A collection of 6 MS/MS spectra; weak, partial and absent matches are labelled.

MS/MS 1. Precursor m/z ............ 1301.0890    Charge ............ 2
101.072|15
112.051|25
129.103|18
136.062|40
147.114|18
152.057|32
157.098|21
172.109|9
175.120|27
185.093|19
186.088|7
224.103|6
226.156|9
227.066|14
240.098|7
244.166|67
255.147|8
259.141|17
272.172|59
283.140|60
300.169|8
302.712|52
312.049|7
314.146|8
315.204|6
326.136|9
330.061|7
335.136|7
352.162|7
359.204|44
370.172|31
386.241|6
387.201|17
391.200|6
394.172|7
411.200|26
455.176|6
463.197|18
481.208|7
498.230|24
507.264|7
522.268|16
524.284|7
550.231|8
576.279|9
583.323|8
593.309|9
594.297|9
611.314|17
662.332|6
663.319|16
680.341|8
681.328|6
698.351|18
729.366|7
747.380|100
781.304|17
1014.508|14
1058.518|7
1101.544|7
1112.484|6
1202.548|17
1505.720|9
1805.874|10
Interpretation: SPGQQLSPTSPTGYSPTS[Phospho]PQYSPR picked at isotope +1, 90%; alternatively SPGQQLSPTSPTGYSPT[Phospho]SPQYSPR picked at isotope +1, 10%
Bonds covered: 11 of 23 | Neutral mass: 2600.163 Da (M+1 peak)
Marked peaks, assuming the first:
- y1, 175.12
- y2, 272.17
- y3, 359.20
- y4, 522.27
- y6, 747.38
- y9, 1112.48
- b2, 185.09
- b4, 370.17
- b5, 498.23
- b6, 611.31
- b7, 698.35
- y2-NH3, 255.15
- y6-H2O, 729.37
- y9-H3PO4, 1014.51
- y10-H3PO4, 1101.54
- b3-H2O, 224.10
- b4-H2O, 352.16
- b5-NH3, 481.21
- b6-H2O, 593.31
- b6-NH3, 594.30
- b7-H2O, 680.34
- b7-NH3, 681.33
- a2, 157.10
- a6, 583.32
- int GQ, 186.09
- int PGQ, 283.14
- int GQQ, 314.15
- int PGQQ, 411.20
- int PGQQL, 524.28
- imm. Q, 101.07

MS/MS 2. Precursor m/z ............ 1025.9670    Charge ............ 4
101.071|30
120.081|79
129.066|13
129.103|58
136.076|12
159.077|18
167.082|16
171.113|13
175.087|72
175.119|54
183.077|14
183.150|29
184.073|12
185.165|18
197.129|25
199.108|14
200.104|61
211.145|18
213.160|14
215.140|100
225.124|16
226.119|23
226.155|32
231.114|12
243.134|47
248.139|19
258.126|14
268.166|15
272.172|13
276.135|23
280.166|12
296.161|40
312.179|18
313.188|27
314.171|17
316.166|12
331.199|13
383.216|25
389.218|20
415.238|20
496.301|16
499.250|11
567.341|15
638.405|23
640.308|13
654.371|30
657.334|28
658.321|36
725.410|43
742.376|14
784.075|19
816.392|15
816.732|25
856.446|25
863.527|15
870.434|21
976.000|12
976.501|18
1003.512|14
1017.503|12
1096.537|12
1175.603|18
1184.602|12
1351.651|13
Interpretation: EIAQPT[Phospho]GDKTAAQFSVS[Phospho]PSTFQSPISSSSFMASALAHR picked at isotope +1, 10%; alternatively EIAQPT[Phospho]GDKTAAQFSVSPSTFQS[Phospho]PISSSSFMASALAHR picked at isotope +1, 10%; alternatively EIAQPTGDKT[Phospho]AAQFSVS[Phospho]PSTFQSPISSSSFMASALAHR picked at isotope +1, 10%; alternatively EIAQPTGDKT[Phospho]AAQFSVSPSTFQS[Phospho]PISSSSFMASALAHR picked at isotope +1, 10%
Neutral mass: 4099.839 Da (M+1 peak)
Marked peaks, assuming the first:
- y1, 175.12
- y2, 312.18
- y3, 383.22
- y4, 496.30
- y5, 567.34
- y6, 654.37
- y7, 725.41
- y8, 856.45
- y9, 1003.51
- y13, 1351.65
- b2, 243.13
- b3, 314.17
- y16-NH3^2+, 816.39
- y21-NH3^2+, 1096.54
- b2-H2O, 225.12
- b3-H2O, 296.16
- a2, 215.14
- int IAQ, 313.19
- imm. Q, 101.07
- imm. F, 120.08

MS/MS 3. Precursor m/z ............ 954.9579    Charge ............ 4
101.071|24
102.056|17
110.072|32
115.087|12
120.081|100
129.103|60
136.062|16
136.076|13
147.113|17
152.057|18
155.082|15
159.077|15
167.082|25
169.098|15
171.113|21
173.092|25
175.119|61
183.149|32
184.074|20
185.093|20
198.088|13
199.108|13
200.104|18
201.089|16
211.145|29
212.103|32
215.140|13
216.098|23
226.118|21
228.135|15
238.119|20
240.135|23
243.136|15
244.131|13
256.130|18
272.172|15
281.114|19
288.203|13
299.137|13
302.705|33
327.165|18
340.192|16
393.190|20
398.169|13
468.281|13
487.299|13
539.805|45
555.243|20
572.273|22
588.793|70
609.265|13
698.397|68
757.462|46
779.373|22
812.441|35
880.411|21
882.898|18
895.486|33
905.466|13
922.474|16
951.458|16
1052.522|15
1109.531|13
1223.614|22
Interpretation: ASAENVIN[Deamidated]GNVATDEEIEAPLEKVES[Phospho]NVNPNAGLAR picked at isotope +1, 30%; alternatively ASAENVINGNVATDEEIEAPLEKVES[Phospho]NVNPNAGLAR picked at isotope +2, 20%; alternatively ASAENVINGN[Deamidated]VATDEEIEAPLEKVES[Phospho]NVNPNAGLAR picked at isotope +1, 5%
Neutral mass: 3815.802 Da (M+1 peak)
Marked peaks, assuming the first:
- y1, 175.12
- y5, 487.30
- y7, 698.40
- y8, 812.44
- b2, 159.08
- b6, 572.27
- y12-H3PO4, 1223.61
- y17-H3PO4^2+, 895.49
- b3-H2O, 212.10
- b6-NH3, 555.24
- int PLEK, 468.28
- imm. E, 102.06

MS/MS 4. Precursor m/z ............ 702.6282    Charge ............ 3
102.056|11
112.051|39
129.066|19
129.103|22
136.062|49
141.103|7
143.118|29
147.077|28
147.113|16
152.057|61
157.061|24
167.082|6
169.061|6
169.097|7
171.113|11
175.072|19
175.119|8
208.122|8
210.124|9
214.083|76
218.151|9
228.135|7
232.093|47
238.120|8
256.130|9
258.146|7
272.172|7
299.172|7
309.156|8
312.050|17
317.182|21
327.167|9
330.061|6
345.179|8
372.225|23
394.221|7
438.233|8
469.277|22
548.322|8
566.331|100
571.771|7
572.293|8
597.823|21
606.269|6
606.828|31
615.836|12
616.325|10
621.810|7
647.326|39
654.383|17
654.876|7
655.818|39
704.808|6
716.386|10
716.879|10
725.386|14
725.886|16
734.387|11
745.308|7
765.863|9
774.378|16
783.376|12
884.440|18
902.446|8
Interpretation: SSGLSS[Phospho]VPASRPS[Phospho]S[Phospho]PPPGAK, 40%; alternatively SSGLSS[Phospho]VPAS[Phospho]RPSS[Phospho]PPPGAK, 30%; alternatively SSGLS[Phospho]SVPASRPS[Phospho]S[Phospho]PPPGAK, 10%; alternatively SSGLSS[Phospho]VPAS[Phospho]RPS[Phospho]SPPPGAK, 10%
Neutral mass: 2104.863 Da
Marked peaks, assuming the first:
- y1, 147.11
- y2, 218.15
- y4, 372.23
- y5, 469.28
- y6, 566.33
- y13^2+, 704.81
- b2, 175.07
- b3, 232.09
- b4, 345.18
- y1-H2O, 129.10
- y3-NH3, 258.15
- y11-H3PO4^2+, 571.77
- y13-H3PO4^2+, 655.82
- b2-H2O, 157.06
- b3-H2O, 214.08
- b4-H2O, 327.17
- a2, 147.08
- a4, 317.18
- int PAS-H2O, 238.12
- int PAS, 256.13

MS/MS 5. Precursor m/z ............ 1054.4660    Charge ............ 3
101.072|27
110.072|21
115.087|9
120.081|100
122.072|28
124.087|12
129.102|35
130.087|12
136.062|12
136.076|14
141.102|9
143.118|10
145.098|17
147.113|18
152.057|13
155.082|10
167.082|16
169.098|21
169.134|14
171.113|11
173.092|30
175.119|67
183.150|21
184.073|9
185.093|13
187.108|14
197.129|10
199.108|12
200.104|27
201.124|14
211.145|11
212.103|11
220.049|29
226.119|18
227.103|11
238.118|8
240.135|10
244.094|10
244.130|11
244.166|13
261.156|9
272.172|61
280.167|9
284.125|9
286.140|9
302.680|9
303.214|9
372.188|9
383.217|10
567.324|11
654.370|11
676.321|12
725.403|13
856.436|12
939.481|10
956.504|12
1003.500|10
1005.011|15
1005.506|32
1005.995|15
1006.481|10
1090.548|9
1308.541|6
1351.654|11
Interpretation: TAAQFSVS[Phospho]PSTFQS[Phospho]PISSSSFMASALAHR picked at isotope +1, 40%; alternatively TAAQFS[Phospho]VSPSTFQS[Phospho]PISSSSFMASALAHR picked at isotope +1, 15%; alternatively TAAQFS[Phospho]VS[Phospho]PSTFQSPISSSSFMASALAHR picked at isotope +1, 10%; alternatively TAAQFSVSPS[Phospho]TFQS[Phospho]PISSSSFMASALAHR picked at isotope +1, 5%
Neutral mass: 3160.376 Da (M+1 peak)
Marked peaks, assuming the first:
- y1, 175.12
- y3, 383.22
- y6, 654.37
- y7, 725.40
- y8, 856.44
- y9, 1003.50
- y10, 1090.55
- y13, 1351.65
- y13^2+, 676.32
- b2, 173.09
- b3, 244.13
- b4, 372.19
- b2-H2O, 155.08
- b3-H2O, 226.12
- a2, 145.10
- int PST, 286.14
- imm. Q, 101.07
- imm. H, 110.07
- imm. F, 120.08

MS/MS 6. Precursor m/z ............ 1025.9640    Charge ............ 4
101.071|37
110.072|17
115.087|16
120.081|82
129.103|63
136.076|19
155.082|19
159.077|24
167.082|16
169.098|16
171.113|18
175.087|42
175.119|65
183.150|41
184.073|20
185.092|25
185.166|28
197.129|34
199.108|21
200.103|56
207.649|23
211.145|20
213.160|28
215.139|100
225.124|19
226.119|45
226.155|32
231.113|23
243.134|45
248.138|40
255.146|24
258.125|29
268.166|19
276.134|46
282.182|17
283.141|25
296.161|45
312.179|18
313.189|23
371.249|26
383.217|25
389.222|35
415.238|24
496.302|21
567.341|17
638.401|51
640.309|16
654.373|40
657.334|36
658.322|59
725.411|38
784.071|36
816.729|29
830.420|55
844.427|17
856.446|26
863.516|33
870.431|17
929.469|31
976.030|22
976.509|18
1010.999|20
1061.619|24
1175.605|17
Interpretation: no reliable match
Neutral mass: 4099.827 Da

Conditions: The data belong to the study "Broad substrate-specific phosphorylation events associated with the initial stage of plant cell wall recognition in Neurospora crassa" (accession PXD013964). In terms of species, the sample is from Neurospora crassa. Enzymatic digestion was performed using trypsin. Data were collected on Q Exactive.